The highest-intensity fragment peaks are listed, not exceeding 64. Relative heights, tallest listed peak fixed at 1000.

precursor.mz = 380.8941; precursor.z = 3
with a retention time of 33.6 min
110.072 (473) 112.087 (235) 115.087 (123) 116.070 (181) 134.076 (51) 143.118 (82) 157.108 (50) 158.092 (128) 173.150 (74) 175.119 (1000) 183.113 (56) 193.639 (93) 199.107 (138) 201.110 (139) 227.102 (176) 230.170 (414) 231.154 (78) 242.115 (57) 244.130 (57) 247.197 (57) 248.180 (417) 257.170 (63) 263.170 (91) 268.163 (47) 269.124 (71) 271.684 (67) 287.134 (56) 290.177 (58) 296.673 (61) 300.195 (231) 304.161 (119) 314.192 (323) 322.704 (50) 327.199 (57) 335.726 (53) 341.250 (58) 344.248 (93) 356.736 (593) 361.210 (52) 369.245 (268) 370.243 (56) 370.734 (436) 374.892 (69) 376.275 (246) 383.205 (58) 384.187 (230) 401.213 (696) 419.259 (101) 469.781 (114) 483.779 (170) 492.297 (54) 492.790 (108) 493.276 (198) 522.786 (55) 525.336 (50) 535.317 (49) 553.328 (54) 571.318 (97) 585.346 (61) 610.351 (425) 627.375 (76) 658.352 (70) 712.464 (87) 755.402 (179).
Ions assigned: y1 +R 175.119, y2 +E 304.161, y3 +P 401.213, y3++ 201.110, y6 +LSG 658.352, y7 +P 755.402, b1++ +(+229.16)-R 193.639, b5++ 370.734, b6++ +P 419.259, b7++ +E 483.779, y1-H2O 157.108, y1-NH3 158.092, y2-NH3 287.134, y3-H2O 383.205, y3-NH3 384.187, p-H2O+++ 374.892, int SGP 242.115, R-NH3 immonium 112.087, intact tag 230.170
Top candidate: (+229.16)-RPLSGPER 0.95
PTMs: a TMT 6/10/11-plex tag on the N-terminus
Calculated mass: 1139.6614 Da
Explained intensity: 42%
Backbone bonds with an ion: 5 of 7
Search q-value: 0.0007
Taxon: Bos taurus

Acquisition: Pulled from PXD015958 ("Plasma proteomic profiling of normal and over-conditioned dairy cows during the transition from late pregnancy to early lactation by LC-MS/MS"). Organism of origin: Bos taurus. The study asks how the plasma proteome of dairy cows changes during the transition from late pregnancy to early lactation, and whether it differs between over-conditioned (high body condition score) and normal cows. Plasma from 5 cows per group at days -49, +7 and +21 relative to calving was measured by TMT 10plex quantitative proteomics, with a pooled internal standard in each plex. Plasma proteins reduced (DTT), alkylated (IAA), acetone-precipitated, trypsin-digested, TMT 10plex labelled with a pooled internal standard (126); nano-LC C18 120 min gradient, Q Exactive Plus, positive mode, DDA Top8, HCD. Sample conditions: strain: Holstein; material: blood plasma. enzyme=trypsin. Which instrument? Q Exactive Plus.